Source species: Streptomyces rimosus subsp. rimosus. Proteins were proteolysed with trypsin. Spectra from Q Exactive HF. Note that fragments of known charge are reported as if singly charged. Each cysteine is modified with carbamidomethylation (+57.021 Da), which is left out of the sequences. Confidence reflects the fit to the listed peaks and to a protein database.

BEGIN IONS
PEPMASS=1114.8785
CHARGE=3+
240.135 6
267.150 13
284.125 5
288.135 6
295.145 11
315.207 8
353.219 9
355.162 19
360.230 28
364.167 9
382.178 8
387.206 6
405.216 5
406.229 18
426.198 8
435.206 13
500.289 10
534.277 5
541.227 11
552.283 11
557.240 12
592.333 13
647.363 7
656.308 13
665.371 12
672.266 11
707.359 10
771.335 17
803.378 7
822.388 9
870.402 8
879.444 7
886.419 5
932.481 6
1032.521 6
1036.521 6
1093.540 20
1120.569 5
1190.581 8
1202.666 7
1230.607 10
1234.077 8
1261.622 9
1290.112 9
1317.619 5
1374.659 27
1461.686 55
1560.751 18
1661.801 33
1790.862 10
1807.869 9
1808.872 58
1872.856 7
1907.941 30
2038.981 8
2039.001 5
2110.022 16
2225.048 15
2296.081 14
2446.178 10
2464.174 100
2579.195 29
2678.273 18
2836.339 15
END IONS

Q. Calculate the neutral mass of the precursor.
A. Neutral mass = 3 × (m/z − 1.00728) = 3341.614 Da.

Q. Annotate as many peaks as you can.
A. 406.229 -> y4+, 592.333 -> y6+, 707.359 -> y7+, 822.388 -> y8+, 1036.521 -> y10+, 1093.540 -> y11+, 1230.607 -> y12+, 1317.619 -> y13+, 1374.659 -> y14+, 1461.686 -> y15+, 1560.751 -> y16+, 1661.801 -> y17+, 1808.872 -> y18+, 1907.941 -> y19+, 2038.981 -> y20+, 2110.022 -> y21+, 2225.048 -> y22+, 2296.081 -> y23+, 2464.174 -> y25+, 2579.195 -> y26+, 1290.112 -> y26++, 2678.273 -> y27+, 2836.339 -> y29+, 360.230 -> b3+, 665.371 -> b6+, 1790.862 -> y18-H2O+, 2446.178 -> y25-H2O+, 647.363 -> b6-H2O+, 240.135 -> internal PAA, 267.150 -> internal FF-CO, 284.125 -> internal DPA, 295.145 -> internal FF, 355.162 -> internal DPAA, 364.167 -> internal FFS-H2O, 382.178 -> internal FFS, 405.216 -> internal FSAV, 426.198 -> internal PAADA, 557.240 -> internal PAADAM

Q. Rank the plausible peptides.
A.
* VIFFSAVDPAADAMVFTVSGSHGTLDDSVSTAK (prob. 99%)

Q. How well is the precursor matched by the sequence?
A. From the calculated m/z, 1114.8781, an error of +0.3 ppm follows.

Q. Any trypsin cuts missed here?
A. No, none.